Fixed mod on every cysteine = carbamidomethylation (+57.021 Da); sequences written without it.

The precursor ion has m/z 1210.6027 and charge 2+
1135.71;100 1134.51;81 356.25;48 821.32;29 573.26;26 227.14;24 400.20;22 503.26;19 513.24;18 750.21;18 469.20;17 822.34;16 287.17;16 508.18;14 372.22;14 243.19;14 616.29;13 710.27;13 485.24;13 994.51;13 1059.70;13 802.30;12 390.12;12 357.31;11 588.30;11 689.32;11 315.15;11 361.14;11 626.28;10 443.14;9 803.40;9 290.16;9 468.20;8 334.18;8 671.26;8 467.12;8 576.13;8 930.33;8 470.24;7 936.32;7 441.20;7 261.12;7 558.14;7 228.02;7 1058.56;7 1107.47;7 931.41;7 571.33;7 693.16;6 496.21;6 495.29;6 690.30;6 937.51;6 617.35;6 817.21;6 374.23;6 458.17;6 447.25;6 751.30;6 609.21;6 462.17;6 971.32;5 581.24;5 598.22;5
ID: LLELFWQQIDPTDAGGQFADR
Posterior probability: 99%
Alternative assignments: none
Molecular formula: C110H162N28O34
Precursor mass error: +4.1 ppm
Backbone bonds with an ion: 15 of 20
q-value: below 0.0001
Species: Bacillus subtilis
Identified fragments: 290.16 = y2 | 361.14 = y3 | 508.18 = y4 | 693.16 = y6 | 750.21 = y7 | 821.32 = y8 | 936.32 = y9 | 1134.51 = y11 | 227.14 = b2 | 356.25 = b3 | 469.20 = b4 | 616.29 = b5 | 802.30 = b6 | 930.33 = b7 | 1058.56 = b8 | 598.22 = b5-H2O | 441.20 = a4 | 588.30 = a5 | 357.31 = b3 iso1 | 470.24 = b4 iso1 | 617.35 = b5 iso1 | 751.30 = y7 iso1 | 822.34 = y8 iso1

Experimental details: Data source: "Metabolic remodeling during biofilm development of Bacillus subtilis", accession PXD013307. Derived from Bacillus subtilis subsp. subtilis NCIB 3610 = ATCC 6051 = DSM 10. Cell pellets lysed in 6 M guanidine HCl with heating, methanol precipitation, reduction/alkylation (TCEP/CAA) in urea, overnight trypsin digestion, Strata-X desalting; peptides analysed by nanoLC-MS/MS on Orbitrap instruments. Recorded for this sample: strain: NCIB 3610; material: pellicle biofilm cells; time: 28 h. Enzyme used for proteolysis: trypsin. MS/MS fragmentation: HCD. Fragment m/z values are accurate only to about 0.5.